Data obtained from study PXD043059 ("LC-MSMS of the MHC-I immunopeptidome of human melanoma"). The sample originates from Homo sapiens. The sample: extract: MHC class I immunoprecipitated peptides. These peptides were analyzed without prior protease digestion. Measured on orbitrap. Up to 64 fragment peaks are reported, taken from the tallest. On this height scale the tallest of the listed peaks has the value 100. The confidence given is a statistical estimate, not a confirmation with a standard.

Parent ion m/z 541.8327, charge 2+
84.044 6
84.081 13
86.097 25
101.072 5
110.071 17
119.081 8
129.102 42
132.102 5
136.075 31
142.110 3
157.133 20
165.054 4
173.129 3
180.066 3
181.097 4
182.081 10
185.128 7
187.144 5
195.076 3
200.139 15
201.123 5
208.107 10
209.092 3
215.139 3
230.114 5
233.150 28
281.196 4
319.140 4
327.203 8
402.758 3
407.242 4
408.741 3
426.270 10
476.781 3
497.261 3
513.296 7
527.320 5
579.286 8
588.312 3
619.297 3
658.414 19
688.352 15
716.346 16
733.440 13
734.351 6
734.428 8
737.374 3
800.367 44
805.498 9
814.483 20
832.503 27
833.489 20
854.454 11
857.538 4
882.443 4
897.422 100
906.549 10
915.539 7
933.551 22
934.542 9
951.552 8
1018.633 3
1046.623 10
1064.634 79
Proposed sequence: QPAKPTKVTL [0.90]
Modifications: none; Formula: C49H87N13O14; Calculated mass: 1081.6495 Da; Error: +1.2 ppm; Matched intensity: 31%; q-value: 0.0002; Protein: Tight junction protein 1 (TJP1, Q07157); Organism: Homo sapiens; Observed mass: 1081.651 Da
Assigned peaks: 84.044 imm Q-NH3, 84.081 imm K-NH3, 86.097 imm L/I, 101.072 a1+, 132.102 y1+, 208.107 b2-H2O+, 209.092 b2-NH3+, 215.139 y2-H2O+, 233.150 y2+, 327.203 KPT internal, 407.242 b4-H2O+, 426.270 PTKV internal, 527.320 PTKVT internal, 658.414 y6+, 733.440 b7-H2O+, 734.428 b7-NH3+, 832.503 b8-H2O+, 833.489 b8-NH3+, 857.538 y8+, 933.551 b9-H2O+, 934.542 b9-NH3+, 951.552 b9+